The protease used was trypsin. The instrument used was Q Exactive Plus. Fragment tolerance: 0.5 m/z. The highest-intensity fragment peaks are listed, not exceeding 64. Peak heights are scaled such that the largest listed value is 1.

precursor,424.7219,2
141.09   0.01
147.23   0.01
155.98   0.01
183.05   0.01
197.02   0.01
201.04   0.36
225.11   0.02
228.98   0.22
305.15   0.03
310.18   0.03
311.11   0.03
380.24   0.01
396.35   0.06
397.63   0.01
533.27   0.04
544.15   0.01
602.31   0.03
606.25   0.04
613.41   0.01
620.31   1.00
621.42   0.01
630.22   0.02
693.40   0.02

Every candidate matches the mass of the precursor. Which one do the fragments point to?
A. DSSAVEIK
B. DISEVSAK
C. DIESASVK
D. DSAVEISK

Candidate B. b and y ions matched in the spectrum: 1 for A, 7 for B, 4 for C and 1 for D.

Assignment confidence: very likely
Fragment matches:
* 201.04 = a2
* 228.98 = b2
* 305.15 = y3
* 533.27 = y5
* 602.31 = y6-18
* 620.31 = y6
* 621.42 = y6+i